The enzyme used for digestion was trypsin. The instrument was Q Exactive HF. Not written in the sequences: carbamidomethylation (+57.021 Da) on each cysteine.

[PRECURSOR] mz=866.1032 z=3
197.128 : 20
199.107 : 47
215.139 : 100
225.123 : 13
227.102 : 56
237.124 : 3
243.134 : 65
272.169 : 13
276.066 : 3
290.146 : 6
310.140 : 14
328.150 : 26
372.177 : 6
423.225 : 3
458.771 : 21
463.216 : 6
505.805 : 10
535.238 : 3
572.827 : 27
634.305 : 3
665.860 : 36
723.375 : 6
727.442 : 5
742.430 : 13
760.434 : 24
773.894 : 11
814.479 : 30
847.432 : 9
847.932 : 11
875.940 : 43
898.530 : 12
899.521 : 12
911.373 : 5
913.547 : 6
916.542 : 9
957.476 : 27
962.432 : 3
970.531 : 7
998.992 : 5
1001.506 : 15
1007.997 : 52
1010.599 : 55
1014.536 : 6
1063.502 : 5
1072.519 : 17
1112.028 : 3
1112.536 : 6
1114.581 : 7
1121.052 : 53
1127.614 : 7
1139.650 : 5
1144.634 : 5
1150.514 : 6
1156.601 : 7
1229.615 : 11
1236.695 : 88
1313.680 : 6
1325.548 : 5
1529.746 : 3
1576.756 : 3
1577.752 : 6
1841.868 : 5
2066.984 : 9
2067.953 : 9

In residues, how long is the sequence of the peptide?
Peptide length = 22 residues.

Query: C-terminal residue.
It is arginine (R).

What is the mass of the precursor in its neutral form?
Taking the proton mass 1.00728 off the m/z and then multiplying by 3 gives 2595.288 Da.

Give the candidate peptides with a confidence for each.
ELLPETYGFTEGDLDRPIFIDR
Reliability: 99%
Close rivals: none in contention

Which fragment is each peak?
* 290.146 = y_2
* 760.434 = y_6
* 916.542 = y_7
* 458.771 = y_7 2+
* 1144.634 = y_9
* 572.827 = y_9 2+
* 723.375 = y_12 2+
* 773.894 = y_13 2+
* 847.432 = y_14 2+
* 875.940 = y_15 2+
* 957.476 = y_16 2+
* 1007.997 = y_17 2+
* 1072.519 = y_18 2+
* 1121.052 = y_19 2+
* 243.134 = b_2
* 742.430 = y_6-H2O
* 898.530 = y_7-H2O
* 1014.536 = y_8-NH3
* 1127.614 = y_9-NH3
* 1529.746 = y_13-NH3
* 998.992 = y_17-H2O 2+
* 1063.502 = y_18-H2O 2+
* 1112.028 = y_19-H2O 2+
* 1112.536 = y_19-NH3 2+
* 225.123 = b_2-H2O
* 215.139 = a_2
* 199.107 = int. PE-CO
* 227.102 = int. PE
* 310.140 = int. PET-H2O
* 328.150 = int. PET
* 847.932 = y_14 2+ isotope

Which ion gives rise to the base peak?
The m/z 215.139 peak is a_2, meaning the first 2 residues (EL), charge 1+, minus CO.

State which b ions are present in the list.
b2.

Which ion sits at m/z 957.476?
For m/z 957.476, the assignment is y_16 2+: the last 16 residues (YGFTEGDLDRPIFIDR), charge 2+.